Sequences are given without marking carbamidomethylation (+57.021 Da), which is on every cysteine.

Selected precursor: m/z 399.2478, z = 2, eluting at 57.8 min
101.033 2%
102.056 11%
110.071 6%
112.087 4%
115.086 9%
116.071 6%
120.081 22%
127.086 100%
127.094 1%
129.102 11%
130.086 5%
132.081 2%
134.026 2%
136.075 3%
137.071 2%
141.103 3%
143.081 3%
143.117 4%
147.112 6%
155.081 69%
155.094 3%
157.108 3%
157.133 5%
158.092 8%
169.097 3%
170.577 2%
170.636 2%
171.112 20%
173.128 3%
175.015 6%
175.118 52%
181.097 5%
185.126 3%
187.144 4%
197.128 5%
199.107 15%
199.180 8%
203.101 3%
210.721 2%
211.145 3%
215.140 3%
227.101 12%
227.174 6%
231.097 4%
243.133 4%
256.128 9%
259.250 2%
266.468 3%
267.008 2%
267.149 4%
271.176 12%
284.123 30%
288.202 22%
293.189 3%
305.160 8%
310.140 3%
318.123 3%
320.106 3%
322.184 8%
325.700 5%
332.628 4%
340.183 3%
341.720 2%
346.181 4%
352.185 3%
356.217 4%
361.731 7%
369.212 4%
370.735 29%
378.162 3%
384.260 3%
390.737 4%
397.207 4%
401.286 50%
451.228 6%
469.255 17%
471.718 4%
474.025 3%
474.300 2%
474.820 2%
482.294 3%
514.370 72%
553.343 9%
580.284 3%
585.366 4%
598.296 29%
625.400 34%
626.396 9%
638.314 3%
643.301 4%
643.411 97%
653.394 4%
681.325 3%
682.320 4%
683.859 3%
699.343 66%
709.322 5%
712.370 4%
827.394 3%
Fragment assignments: 102.056 (E immonium); 112.087 (R-NH3 immonium); 127.086 (a2); 137.071 (b2-H2O); 155.081 (b2); 157.108 (y1-H2O); 158.092 (y1-NH3); 175.118 (y1); 199.107 (int PE-CO); 199.180 (int LL-CO); 215.140 (int EL-CO); 227.101 (int PE); 227.174 (int LL); 243.133 (int EL); 256.128 (a3); 271.176 (y2-NH3); 284.123 (b3); 288.202 (y2); 340.183 (int PEL); 356.217 (int ELL); 361.731 (y6-H2O 2+); 369.212 (a4); 370.735 (y6 2+); 384.260 (y3-NH3); 390.737 (precursor-NH3 2+); 397.207 (b4); 401.286 (y3); 514.370 (y4); 625.400 (y5-H2O); 643.411 (y5)
Best match: GPELLLR (firm, 99%)
Modified residues: none; Mass error: +0.4 ppm; Bonds covered: 6 of 6; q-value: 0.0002; Residues the ladder does not order: none

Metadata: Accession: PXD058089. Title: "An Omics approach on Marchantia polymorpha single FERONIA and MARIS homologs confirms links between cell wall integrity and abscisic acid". The material is from Marchantia polymorpha. Conditions of this sample: run type: fraction series; material: thallus with rhizoids; pooled conditions: Tak-1, Tak-2, Mpfer-1, Mpmri-1; extract: strong cation exchange fractionation; fraction: SCX fraction 8. The protease here was trypsin. These are HCD spectra acquired on Q Exactive Plus.